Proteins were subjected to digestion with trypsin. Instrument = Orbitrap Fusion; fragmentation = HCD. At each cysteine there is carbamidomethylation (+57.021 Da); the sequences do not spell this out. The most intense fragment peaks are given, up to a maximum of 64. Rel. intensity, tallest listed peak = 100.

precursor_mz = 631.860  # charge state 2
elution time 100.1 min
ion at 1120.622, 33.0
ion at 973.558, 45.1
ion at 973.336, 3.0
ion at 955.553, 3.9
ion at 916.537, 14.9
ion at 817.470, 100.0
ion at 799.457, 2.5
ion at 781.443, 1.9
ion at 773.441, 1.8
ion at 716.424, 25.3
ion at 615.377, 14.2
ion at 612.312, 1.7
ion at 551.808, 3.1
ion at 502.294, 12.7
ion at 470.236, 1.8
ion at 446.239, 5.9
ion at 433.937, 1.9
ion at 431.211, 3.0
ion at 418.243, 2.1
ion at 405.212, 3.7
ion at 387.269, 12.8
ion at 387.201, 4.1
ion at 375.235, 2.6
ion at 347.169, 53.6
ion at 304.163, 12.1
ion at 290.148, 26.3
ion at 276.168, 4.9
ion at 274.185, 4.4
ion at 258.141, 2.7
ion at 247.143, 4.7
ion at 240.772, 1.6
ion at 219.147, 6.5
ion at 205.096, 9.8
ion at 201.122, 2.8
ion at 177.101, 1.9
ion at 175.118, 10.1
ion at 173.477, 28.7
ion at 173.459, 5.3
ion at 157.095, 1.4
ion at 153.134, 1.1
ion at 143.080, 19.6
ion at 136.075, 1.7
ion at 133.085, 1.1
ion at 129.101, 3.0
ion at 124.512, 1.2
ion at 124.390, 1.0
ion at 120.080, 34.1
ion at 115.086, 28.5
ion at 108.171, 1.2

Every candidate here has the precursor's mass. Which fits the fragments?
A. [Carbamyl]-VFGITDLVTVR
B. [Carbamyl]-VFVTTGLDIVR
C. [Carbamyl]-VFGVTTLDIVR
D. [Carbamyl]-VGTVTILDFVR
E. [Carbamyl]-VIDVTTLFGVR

Answer: C

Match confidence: high, 85%
Fragment ions:
* 115.086 = a_1+
* 120.080 = immonium F
* 129.101 = internal GV-CO
* 143.080 = b_1+
* 157.095 = internal GV
* 175.118 = y_1+
* 177.101 = internal FG-CO
* 201.122 = internal VT
* 205.096 = internal FG
* 258.141 = internal GVT
* 274.185 = y_2+
* 290.148 = b_2+
* 304.163 = internal FGV
* 347.169 = b_3+
* 387.269 = y_3+
* 405.212 = internal FGVT
* 418.243 = a_4+
* 431.211 = internal TTLD
* 446.239 = b_4+
* 502.294 = y_4+
* 551.808 = y_10-H2O++
* 615.377 = y_5+
* 716.424 = y_6+
* 799.457 = y_7-H2O+
* 817.470 = y_7+
* 916.537 = y_8+
* 955.553 = y_9-H2O+
* 973.558 = y_9+
* 1120.622 = y_10+